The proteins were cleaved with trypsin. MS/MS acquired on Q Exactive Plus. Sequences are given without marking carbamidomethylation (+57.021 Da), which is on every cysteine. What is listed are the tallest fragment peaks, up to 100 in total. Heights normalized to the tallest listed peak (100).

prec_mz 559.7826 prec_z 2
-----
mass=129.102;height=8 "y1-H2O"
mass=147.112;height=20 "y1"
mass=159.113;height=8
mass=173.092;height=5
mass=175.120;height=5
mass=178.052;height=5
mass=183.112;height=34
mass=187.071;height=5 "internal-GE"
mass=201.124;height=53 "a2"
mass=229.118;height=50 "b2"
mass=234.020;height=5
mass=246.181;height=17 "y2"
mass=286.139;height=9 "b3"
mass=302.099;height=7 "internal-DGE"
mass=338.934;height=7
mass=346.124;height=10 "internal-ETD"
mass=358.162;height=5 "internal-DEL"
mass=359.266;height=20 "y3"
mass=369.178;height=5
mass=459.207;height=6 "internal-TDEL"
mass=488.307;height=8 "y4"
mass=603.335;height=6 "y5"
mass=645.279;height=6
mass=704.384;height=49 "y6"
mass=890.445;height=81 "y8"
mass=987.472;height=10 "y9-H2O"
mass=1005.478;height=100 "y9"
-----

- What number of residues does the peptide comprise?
  Number of residues: 10.

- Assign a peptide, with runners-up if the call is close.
  IDGETDELVK (99%)

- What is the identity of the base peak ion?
  At m/z 1005.478 the ion is y9, which denotes the last 9 residues (DGETDELVK), charge 1+.

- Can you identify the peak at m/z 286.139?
  m/z 286.139, ion b3, the first 3 residues (IDG), charge 1+.

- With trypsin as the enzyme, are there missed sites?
  It has none.

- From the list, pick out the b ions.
  b2 and b3.